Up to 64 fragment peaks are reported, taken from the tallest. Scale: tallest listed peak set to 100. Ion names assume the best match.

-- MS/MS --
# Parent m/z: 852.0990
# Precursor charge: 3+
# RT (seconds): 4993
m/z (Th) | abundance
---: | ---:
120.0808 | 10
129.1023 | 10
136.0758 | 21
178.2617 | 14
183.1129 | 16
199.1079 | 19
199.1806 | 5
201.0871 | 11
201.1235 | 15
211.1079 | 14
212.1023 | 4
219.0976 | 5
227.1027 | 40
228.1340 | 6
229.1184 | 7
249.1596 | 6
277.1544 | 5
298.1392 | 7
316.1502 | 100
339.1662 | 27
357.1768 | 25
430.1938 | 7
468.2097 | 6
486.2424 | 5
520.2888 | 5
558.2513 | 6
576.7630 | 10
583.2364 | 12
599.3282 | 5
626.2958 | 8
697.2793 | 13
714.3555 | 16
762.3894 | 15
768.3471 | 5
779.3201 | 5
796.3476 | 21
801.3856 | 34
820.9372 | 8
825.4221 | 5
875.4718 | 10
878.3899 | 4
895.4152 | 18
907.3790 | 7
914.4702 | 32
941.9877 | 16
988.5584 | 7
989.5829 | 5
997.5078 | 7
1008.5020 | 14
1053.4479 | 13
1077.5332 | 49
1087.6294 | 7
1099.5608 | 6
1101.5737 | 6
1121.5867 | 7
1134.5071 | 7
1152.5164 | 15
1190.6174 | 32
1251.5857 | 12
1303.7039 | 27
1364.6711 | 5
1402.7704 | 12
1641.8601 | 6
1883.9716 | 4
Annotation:
219.0976 y2
316.1502 y3
430.1938 y4
558.2513 y6
714.3555 y7
801.3856 y8
914.4702 y9
1077.5332 y10
1190.6174 y11
1303.7039 y12
1402.7704 y13
1099.5608 y21^2
229.1184 b2
357.1768 b3
1053.4479 b10
1152.5164 b11
1251.5857 b12
1364.6711 b13
201.0871 y2-H2O
298.1392 y3-H2O
211.1079 b2-H2O
339.1662 b3-H2O
1134.5071 b11-H2O
201.1235 a2
199.1079 internal-PE-CO
212.1023 internal-NP
227.1027 internal-PE
228.1340 internal-VQ
249.1596 internal-IY-CO
277.1544 internal-IY
468.2097 internal-PSGPE
520.2888 internal-YLSR
583.2364 internal-PSGPED
136.0758 immonium Y
Suggested sequence: EVQPSGPEDNVVIIYLSRAGNPEA, almost certain
Mods: none; Formula: C111H176N30O39; Theoretical neutral mass: 2553.2711 Da; Precursor mass error: +1.6 ppm; Bonds covered: 14 of 23; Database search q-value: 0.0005; Species: Homo sapiens

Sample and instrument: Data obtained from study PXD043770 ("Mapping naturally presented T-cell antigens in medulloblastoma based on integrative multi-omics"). Sample: Homo sapiens. The sample: material: brain tumor tissue; clinical group: medulloblastoma; extract: HLA class II immunoprecipitation (Tü39 and L243). Digestion protocol: none (no protease). Acquisition: HCD on Orbitrap Fusion Lumos.